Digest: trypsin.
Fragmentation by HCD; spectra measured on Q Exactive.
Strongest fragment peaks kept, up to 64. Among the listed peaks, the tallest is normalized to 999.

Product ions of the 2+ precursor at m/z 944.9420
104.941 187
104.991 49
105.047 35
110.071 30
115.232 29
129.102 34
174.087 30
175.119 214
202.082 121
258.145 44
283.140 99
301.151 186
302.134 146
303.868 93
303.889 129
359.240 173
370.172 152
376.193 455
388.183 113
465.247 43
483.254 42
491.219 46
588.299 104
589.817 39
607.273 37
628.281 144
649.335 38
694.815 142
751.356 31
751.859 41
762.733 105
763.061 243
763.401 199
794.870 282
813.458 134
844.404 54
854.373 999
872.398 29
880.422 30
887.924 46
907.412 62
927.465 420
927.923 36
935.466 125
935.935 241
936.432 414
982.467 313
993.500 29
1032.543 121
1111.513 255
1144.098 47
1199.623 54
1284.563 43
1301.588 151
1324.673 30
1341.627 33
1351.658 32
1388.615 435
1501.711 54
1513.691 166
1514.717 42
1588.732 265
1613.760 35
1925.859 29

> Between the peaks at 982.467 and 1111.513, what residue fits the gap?
The two peaks differ by 129.046; this matches glutamate (E), residue mass 129.043.

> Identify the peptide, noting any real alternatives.
NSVSLSW[Trp->Kynurenin]EKPEHDGGSR (highly likely, 90%)

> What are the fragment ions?
110.071 = imm(H), 174.087 = a2, 175.119 = y1, 202.082 = b2, 258.145 = internal-EK, 283.140 = b3-H2O, 301.151 = b3, 370.172 = b4-H2O, 376.193 = y4, 388.183 = b4, 483.254 = b5-H2O, 491.219 = y5, 588.299 = b6, 628.281 = y6, 694.815 = y12(2+), 751.356 = y13(2+), 751.859 = y13(2+) iso1, 794.870 = y14(2+), 844.404 = y15(2+), 854.373 = y8, 887.924 = y16(2+), 907.412 = b8, 935.935 = prec-H2O(2+), 936.432 = prec-NH3(2+), 982.467 = y9, 1111.513 = y10, 1284.563 = y11-NH3, 1301.588 = y11, 1388.615 = y12, 1501.711 = y13, 1513.691 = b13, 1588.732 = y14

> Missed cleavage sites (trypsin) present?
There are none.

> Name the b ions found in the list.
b2, b3, b4, b6, b8 and b13.